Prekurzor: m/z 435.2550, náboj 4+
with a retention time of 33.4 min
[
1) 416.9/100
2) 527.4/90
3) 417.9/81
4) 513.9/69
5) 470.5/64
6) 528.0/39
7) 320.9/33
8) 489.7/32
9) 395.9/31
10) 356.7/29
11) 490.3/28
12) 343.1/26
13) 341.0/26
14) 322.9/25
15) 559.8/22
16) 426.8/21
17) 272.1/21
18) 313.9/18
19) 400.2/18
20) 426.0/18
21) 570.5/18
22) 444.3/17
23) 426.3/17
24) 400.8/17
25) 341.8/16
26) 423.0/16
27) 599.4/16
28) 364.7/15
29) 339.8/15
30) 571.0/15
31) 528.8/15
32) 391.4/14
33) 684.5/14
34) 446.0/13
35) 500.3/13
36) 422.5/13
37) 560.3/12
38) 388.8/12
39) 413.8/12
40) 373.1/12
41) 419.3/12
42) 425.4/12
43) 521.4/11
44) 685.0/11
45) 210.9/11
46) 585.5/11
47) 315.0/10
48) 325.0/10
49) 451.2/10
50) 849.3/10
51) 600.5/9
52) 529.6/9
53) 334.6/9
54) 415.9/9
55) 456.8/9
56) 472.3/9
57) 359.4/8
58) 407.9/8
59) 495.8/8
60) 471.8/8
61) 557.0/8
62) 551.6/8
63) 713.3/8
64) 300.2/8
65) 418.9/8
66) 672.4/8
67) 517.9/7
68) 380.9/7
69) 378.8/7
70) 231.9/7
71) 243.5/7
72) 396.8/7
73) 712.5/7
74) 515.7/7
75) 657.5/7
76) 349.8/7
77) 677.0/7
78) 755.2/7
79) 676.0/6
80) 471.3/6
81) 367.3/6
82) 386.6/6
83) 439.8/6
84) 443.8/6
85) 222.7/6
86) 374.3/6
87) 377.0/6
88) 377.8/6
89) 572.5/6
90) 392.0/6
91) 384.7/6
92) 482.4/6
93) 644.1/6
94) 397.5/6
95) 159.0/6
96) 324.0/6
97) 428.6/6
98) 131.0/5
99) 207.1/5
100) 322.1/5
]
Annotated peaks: 131.0 is a2 | 159.0 is b2 | 272.1 is b3 | 400.2 is b8^2 | 470.5 is y8^2 | 482.4 is b5-H2O | 489.7 is y13^3 | 500.3 is b5 | 513.9 is y9^2 | 527.4 is y14^3 | 570.5 is y10^2 | 599.4 is b6 | 657.5 is y5 | 684.5 is y12^2 or a7 | 712.5 is b7
First choice: SAIVEVLSPGQRPTKR
Match probability: 99%
Elemental formula: C75H132N24O23; Intensity explained: 25%; Cleavages seen: 7 of 15; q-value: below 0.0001; From protein: Galactarate dehydratase (L-threo-forming) (garD, P39829); Position in protein: 393-408; Organism: Escherichia coli; Measured neutral mass: 1736.991 Da

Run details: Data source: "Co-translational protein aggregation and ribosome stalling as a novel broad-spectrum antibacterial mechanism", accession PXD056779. The specimen is from Escherichia coli. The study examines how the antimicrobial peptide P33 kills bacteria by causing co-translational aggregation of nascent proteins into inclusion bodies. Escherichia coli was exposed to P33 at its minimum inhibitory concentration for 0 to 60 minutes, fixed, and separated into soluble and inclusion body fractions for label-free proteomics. Conditions of this sample: material: cells. The digesting enzyme was trypsin. Instrument of acquisition: LTQ Orbitrap Elite. Low-resolution MS/MS; allow 0.5 m/z on fragment masses.